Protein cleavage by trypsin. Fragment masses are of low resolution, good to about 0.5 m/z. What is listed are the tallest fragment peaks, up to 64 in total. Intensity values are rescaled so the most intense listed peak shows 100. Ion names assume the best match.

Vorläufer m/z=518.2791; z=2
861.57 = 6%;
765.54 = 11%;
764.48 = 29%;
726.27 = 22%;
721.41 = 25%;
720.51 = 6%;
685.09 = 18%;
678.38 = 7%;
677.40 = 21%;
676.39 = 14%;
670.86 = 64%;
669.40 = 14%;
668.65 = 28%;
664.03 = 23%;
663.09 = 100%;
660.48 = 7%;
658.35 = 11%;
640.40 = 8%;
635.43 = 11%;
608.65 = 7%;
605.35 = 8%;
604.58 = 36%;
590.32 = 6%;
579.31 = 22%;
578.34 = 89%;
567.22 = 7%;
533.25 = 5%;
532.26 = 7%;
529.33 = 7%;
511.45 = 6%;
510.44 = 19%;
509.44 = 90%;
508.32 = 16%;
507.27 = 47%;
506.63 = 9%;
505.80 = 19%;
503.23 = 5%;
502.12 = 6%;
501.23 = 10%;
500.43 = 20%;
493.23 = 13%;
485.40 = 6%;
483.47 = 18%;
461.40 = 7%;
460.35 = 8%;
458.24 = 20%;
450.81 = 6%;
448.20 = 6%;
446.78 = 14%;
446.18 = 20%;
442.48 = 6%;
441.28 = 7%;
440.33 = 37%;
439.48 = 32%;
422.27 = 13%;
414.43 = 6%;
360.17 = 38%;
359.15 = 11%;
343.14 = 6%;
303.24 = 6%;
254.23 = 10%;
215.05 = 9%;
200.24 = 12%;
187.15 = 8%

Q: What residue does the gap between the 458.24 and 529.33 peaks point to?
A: For a gap of 71.09, the match is alanine (A), with residue mass 71.04.

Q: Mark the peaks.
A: 303.24 is y_2 +QR, 360.17 is y_3 +G, 507.27 is y_4 +F, 578.34 is y_5 +A, 677.40 is y_6 +V, 764.48 is y_7 +S, 439.48 is y_8++ +L, 359.15 is b_4, 458.24 is b_5 +V, 529.33 is b_6 +A, 676.39 is b_7 +F, 861.57 is b_9 +GQ, 343.14 is y_3-NH3, 254.23 is b_3-H2O, 440.33 is b_5-H2O, 658.35 is b_7-H2O, 509.44 is prec-H2O++, 508.32 is y_4 iso1, 579.31 is y_5 iso1, 678.38 is y_6 iso1, 765.54 is y_7 iso1

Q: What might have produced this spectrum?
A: ASLSVAFGQR
Est. probability: 99%
Other contenders: nothing close

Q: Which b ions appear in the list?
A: b4, b5, b6, b7 and b9.